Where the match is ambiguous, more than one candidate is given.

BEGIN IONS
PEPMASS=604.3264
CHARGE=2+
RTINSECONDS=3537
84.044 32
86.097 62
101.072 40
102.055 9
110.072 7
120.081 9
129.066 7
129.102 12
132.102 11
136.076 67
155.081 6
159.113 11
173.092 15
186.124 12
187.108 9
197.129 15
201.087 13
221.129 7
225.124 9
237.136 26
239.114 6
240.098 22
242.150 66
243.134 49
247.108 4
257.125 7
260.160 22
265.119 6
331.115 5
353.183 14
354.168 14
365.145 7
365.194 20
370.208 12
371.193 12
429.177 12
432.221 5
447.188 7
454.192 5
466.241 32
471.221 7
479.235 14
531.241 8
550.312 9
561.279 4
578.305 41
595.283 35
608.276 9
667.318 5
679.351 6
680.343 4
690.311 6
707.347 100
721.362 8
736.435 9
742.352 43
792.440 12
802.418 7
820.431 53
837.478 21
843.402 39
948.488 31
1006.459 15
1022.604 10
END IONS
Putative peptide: VHQGGVELQQL (almost certain)
Modified residues: none
Calculated monoisotopic mass: 1206.6357 Da
From protein: Kinetochore protein Spc24 (SPC24, Q8NBT2)
Order not shown by the fragments: V1-H2
Ion assignments: 84.044 Imm-E-H2O; 86.097 Imm-L/I; 101.072 Imm-Q; 102.055 Imm-E; 110.072 Imm-H; 132.102 y1; 237.136 b2; 242.150 y2-H2O; 243.134 y2-NH3; 257.125 int. QQ; 260.160 y2; 365.194 b3; 370.208 y3-H2O; 371.193 y3-NH3; 479.235 b5; 550.312 a6; 561.279 b6-NH3; 578.305 b6; 679.351 a7; 707.347 b7; 792.440 a8; 802.418 b8-H2O; 820.431 b8; 948.488 b9
Likely co-fragmented peptide: EAYTFEGARY, 2+, precursor 603.78. Ions: 201.087 b2; 466.241 y4; 595.283 y5; 742.352 y6; 843.402 y7; 1006.459 y8

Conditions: The sample analysed here came from Homo sapiens. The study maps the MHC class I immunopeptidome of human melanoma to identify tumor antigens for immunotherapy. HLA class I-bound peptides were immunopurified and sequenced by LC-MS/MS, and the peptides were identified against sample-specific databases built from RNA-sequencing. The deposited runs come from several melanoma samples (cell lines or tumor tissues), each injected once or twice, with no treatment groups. The sample: extract: MHC class I immunoprecipitated peptides. Was there a digestion step? No, the peptides were measured without protease treatment. Spectra from orbitrap.